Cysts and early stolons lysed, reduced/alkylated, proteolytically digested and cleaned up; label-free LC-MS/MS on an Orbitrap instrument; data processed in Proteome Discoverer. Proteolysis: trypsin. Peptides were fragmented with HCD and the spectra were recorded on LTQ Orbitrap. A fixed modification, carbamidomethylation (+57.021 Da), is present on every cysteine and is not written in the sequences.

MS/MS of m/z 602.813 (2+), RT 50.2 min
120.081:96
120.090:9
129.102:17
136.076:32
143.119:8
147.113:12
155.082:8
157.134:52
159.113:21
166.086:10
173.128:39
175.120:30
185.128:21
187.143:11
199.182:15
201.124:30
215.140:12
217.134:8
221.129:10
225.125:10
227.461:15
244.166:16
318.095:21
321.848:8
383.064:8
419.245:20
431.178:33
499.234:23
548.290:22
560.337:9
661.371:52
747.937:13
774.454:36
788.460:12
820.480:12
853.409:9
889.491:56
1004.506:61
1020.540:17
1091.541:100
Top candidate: ISDDIIEIMR, 0.99
Chemical formula: C51H89N13O18S | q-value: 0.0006 | Precursor neutral mass: 1203.611 Da | Residues the ladder does not order: I8-M9
Peak labels: 173.128: a2, 175.120: y1, 201.124: b2, 318.095: internal-SDD, 419.245: y3, 431.178: b4, 548.290: y4, 661.371: y5, 774.454: y6, 889.491: y7, 1004.506: y8, 1091.541: y9